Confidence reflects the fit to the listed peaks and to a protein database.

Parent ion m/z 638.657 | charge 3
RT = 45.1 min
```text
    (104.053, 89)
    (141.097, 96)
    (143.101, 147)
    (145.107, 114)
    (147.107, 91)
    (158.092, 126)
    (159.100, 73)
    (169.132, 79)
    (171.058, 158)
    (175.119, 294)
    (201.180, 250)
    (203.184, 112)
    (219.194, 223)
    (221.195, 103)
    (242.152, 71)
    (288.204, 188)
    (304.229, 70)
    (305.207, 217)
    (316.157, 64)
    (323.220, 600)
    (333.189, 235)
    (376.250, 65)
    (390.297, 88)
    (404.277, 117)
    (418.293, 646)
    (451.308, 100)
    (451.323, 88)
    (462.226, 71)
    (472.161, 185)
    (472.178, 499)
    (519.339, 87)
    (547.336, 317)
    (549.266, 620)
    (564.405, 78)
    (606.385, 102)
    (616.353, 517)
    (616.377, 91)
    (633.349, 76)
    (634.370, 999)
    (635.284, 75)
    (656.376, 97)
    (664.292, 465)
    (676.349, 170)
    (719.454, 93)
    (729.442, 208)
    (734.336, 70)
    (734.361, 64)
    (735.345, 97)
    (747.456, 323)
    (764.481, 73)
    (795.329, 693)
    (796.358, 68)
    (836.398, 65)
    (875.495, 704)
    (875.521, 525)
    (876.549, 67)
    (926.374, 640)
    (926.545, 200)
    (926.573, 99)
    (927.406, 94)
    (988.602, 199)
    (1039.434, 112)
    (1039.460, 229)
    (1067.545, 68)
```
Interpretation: [+304.2054]-IESIQLMMDSETGR [0.99]
Mods: an iTRAQ 8-plex tag on the N-terminus | Share of listed intensity explained: 56% | Backbone bonds with an ion: 12 of 13 | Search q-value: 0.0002
Peak assignments: 634.370 -> b3+, 795.329 -> y7+, 418.293 -> b1+, 926.374 -> y8+, 549.266 -> y5+, 875.521 -> b5+, 616.353 -> b3-H2O+, 664.292 -> y6+, 747.456 -> b4+, 547.336 -> b2+, 175.119 -> y1+, 333.189 -> y3+, 1039.460 -> y9+, 729.442 -> b4-H2O+, 988.602 -> b6+, 158.092 -> y1-NH3+, 606.385 -> a3+, 104.053 -> immonium M, 390.297 -> a1+, 519.339 -> a2+, 462.226 -> y4+, 242.152 -> internal-IQ, 316.157 -> y3-NH3+

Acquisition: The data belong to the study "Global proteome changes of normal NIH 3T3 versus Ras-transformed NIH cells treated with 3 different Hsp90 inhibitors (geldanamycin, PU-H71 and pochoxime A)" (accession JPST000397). Species sampled: Mus musculus. Experimental condition: material: cultured fibroblast cells; time: 24 h treatment; medium: DMEM with 10% fetal bovine serum; mixed in run: normal NIH-3T3 and Ras-transformed NIH-3T3 cells treated with vehicle (DMSO), geldanamycin, PU-H71 or pochoxime A. Proteolytic enzyme: trypsin. Measurements were performed with TripleTOF 5600 as the instrument.